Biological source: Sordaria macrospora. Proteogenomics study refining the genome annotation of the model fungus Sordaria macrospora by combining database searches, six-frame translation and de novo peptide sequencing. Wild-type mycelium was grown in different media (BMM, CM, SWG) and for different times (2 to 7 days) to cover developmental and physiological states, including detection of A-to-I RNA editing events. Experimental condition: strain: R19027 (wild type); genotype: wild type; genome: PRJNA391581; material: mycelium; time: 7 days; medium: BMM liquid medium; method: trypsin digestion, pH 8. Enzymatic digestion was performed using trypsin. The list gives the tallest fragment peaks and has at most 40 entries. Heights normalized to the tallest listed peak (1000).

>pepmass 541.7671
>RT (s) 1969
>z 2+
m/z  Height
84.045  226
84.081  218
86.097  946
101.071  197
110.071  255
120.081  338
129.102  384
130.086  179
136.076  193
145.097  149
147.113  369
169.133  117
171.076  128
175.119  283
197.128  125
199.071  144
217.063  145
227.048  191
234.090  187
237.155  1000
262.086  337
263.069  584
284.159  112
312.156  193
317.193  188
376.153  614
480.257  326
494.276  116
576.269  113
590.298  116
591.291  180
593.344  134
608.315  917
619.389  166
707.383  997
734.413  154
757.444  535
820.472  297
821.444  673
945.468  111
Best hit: M(ox)DLVQYAAR, probability 0.99
Formula: C46H75N13O15S
Calculated mass: 1081.5226 Da
Intensity explained: 50%
From protein: HypA protein (SMACR_02639, A0A8S9A2Q6)
Protein's organism: Sordaria macrospora
Observed mass: 1081.520 Da
Assignments: 175.119 y1, 317.193 y3, 480.257 y4, 608.315 y5, 707.383 y6, 820.472 y7, 263.069 b2, 376.153 b3, 591.291 y5-NH3, 199.071 b2-CH4SO, 312.156 b3-CH4SO, 84.045 imm. Q-NH3, 86.097 imm. L/I, 101.071 imm. Q, 136.076 imm. Y